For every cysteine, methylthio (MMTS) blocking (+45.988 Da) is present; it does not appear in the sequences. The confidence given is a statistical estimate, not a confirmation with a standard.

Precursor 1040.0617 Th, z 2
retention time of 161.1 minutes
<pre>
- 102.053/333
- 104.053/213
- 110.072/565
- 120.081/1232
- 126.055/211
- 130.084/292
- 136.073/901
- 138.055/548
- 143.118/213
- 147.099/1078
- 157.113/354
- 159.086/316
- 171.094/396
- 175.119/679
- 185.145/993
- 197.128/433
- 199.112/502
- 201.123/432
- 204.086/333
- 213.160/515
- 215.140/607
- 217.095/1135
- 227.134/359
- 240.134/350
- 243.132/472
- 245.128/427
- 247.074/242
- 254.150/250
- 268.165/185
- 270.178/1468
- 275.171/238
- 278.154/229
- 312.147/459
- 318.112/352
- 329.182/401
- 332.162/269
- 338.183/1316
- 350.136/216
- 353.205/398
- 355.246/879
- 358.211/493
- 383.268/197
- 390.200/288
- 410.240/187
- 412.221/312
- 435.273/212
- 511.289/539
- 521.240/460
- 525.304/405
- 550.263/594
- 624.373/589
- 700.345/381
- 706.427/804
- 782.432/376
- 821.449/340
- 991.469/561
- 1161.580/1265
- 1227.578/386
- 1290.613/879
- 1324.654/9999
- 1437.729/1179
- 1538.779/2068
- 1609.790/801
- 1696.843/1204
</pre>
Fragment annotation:
mz,ion
175.119,y1
435.273,y3
706.427,y6
821.449,y7
1227.578,y10
1324.654,y11
1437.729,y12
1538.779,y13
1609.790,y14
1696.843,y15
213.160,b2
270.178,b3
383.268,b4
624.373,b7-H2O
197.128,internal TL-H2O
201.123,internal LS
215.140,internal TL
329.182,internal GLSA
102.053,immonium E
120.081,immonium F
136.073,immonium Y
Peptide: LVGLSATLPNYEDVATFLR (very strong)
PTMs: none
Formula: C95H151N23O29
Mass error: +1.9 ppm
From protein: Activating signal cointegrator 1 complex subunit 3 (SNRNP200, A0A8V0Z655)
Protein positions: 648-666
Apparently also in the isolation window: ELSEESLEGLEEIVMDGAK (2+, m/z 1039.50): b2 243.132, y3 275.171, y4 390.200, y5 521.240, y9 991.469, y11 1161.580, y12 1290.613

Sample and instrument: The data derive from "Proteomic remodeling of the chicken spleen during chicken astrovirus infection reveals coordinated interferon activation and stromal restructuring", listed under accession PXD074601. organism=Gallus gallus. Spleen homogenized in SDS buffer, FASP digestion with trypsin/LysC after TCEP reduction and MMTS alkylation; nanoAcquity UPLC RP-18 160 min gradient, Q Exactive, data-dependent top-12 MS/MS, label-free quantification. Recorded for this sample: strain: specific-pathogen-free White Leghorn; material: spleen; time: 4 days post-infection. Proteins were cut into peptides with trypsin. The measurements were made on Q Exactive.